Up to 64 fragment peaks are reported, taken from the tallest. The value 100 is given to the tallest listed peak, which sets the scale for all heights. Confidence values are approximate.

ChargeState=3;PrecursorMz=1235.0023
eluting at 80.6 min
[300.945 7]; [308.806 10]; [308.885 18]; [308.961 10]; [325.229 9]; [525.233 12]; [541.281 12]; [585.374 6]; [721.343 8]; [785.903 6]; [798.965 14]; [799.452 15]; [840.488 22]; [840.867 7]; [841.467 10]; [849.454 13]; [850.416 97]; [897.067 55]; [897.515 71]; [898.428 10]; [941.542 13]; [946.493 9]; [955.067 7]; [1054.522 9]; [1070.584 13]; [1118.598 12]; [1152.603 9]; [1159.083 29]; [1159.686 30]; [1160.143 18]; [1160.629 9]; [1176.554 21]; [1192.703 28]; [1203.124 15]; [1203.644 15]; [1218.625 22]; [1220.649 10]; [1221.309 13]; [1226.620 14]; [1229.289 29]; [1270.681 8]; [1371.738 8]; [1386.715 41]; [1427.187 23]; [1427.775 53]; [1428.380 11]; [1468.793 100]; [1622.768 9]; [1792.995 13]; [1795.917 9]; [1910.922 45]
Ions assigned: 525.233 = int(PGPTGD) | 541.281 = b5 | 585.374 = y5 | 798.965 = y15 2+ | 840.488 = y8 | 850.416 = b8 | 941.542 = y9 | 1070.584 = y10 | 1176.554 = b12 | 1229.289 = precursor-NH3 3+ | 1270.681 = y12 | 1371.738 = y13 | 1386.715 = b14 | 1468.793 = y14 | 1792.995 = y17 | 1795.917 = b19 | 1910.922 = b20
Interpretation: ETPGRPPDPTGAPLPGPTGDPVKPTSLETPSAPLLSR, 90%
PTMs: none
Calculated monoisotopic mass: 3701.9265 Da
Error: +15.8 ppm
Intensity explained: 44%
Protein's organism: Homo sapiens
Observed mass: 3701.985 Da
Order taken from the database: E1-R5, P6-D8, P9-A12, P13-L14, P15-G19, P21-V22, S26-L27, P30-A32, P33-R37

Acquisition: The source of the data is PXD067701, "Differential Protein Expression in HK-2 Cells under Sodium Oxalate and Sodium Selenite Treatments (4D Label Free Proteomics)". In terms of species, the sample is from Homo sapiens. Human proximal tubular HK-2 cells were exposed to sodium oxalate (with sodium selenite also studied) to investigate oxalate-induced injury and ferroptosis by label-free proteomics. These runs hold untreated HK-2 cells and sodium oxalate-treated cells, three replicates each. Sample details: strain: HK-2; material: cells; treatment: sodium oxalate. Proteolysis was carried out with trypsin. MS instrument: Q Exactive | fragmentation: HCD.